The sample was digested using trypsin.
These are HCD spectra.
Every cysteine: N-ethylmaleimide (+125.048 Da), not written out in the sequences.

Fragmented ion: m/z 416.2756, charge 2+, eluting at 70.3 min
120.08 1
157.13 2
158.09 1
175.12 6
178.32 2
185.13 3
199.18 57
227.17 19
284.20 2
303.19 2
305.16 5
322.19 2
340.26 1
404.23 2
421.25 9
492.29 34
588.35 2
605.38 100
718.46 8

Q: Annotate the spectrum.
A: 175.12 is y1+; 322.19 is y2+; 421.25 is y3+; 492.29 is y4+; 605.38 is y5+; 303.19 is y5++; 718.46 is y6+; 227.17 is b2+; 340.26 is b3+; 158.09 is y1-NH3+; 305.16 is y2-NH3+; 404.23 is y3-NH3+; 588.35 is y5-NH3+; 199.18 is a2+; 157.13 is int IA-CO; 185.13 is int IA; 284.20 is int IAV; 120.08 is imm. F

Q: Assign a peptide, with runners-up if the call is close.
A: LIIAVFR (99%)

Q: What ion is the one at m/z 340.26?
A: m/z 340.26 = b3+; the first 3 residues (LII), charge 1+.